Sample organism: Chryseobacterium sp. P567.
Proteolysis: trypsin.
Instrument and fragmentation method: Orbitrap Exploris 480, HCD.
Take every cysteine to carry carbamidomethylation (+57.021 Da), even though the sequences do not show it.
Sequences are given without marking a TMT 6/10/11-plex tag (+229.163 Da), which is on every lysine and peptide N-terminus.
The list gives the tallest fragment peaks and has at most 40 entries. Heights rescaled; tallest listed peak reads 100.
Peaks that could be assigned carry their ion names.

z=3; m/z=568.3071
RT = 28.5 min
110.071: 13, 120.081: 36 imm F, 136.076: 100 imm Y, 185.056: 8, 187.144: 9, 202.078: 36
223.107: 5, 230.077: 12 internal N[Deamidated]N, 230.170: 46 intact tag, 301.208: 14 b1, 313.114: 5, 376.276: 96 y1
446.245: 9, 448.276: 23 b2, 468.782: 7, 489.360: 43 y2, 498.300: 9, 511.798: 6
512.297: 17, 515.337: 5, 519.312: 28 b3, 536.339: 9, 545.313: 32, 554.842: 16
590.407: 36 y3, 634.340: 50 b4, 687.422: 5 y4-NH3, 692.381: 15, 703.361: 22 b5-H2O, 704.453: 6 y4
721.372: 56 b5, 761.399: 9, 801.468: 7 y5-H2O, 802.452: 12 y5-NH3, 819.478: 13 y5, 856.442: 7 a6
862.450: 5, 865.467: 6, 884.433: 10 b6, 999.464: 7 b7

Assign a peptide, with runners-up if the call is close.
AFAN[Deamidated]SYN[Deamidated]NTLK, 95%

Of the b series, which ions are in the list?
b1, b2, b3, b4, b5, b6 and b7.

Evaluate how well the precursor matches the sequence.
The theoretical m/z is 568.3066, which gives an error of +0.9 ppm.